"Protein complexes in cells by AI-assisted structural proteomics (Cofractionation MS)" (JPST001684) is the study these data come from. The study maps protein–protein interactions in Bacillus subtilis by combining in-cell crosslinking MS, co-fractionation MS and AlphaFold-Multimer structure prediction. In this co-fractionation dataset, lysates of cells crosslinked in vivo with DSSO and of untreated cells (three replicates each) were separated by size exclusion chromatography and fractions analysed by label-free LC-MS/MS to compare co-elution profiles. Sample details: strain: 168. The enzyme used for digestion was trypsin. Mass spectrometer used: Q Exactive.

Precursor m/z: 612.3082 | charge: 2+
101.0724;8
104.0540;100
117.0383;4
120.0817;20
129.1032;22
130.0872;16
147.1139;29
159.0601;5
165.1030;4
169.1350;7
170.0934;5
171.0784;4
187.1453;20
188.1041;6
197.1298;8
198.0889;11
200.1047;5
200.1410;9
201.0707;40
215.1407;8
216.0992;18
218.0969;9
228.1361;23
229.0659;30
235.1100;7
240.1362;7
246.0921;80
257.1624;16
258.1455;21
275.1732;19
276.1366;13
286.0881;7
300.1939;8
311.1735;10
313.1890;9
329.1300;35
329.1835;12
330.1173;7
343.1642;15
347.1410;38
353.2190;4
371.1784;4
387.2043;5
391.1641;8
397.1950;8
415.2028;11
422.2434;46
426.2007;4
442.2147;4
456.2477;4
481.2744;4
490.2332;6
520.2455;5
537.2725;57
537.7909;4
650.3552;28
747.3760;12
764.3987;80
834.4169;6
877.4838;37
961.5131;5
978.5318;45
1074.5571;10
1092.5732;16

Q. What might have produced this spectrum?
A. MNTLNIDFQK 0.99

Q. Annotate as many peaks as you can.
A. 101.0724 (immonium Q), 104.0540 (immonium M), 120.0817 (immonium F), 129.1032 (y1-H2O+), 130.0872 (y1-NH3+), 147.1139 (y1+), 187.1453 (internal-TL-CO), 188.1041 (internal-NT-CO), 197.1298 (internal-TL-H2O), 198.0889 (internal-NT-H2O), 200.1410 (internal-LN-CO), 215.1407 (internal-TL), 216.0992 (internal-NT), 218.0969 (a2+), 228.1361 (internal-LN), 229.0659 (b2-NH3+), 246.0921 (b2+), 257.1624 (y2-H2O+), 258.1455 (y2-NH3+), 275.1732 (y2+), 276.1366 (internal-FQ), 311.1735 (internal-NTL-H2O), 329.1300 (b3-H2O+), 329.1835 (internal-NTL), 330.1173 (b3-NH3+), 343.1642 (internal-NID), 347.1410 (b3+), 391.1641 (internal-DFQ), 422.2434 (y3+), 442.2147 (b4-H2O+), 456.2477 (internal-LNID), 490.2332 (internal-NIDF), 520.2455 (y4-NH3+), 537.2725 (y4+), 537.7909 (y9-H2O++), 650.3552 (y5+), 747.3760 (y6-NH3+), 764.3987 (y6+), 877.4838 (y7+), 961.5131 (y8-NH3+), 978.5318 (y8+), 1074.5571 (y9-H2O+), 1092.5732 (y9+)

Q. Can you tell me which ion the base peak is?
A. The ion immonium M accounts for m/z 104.0540: the immonium ion of methionine.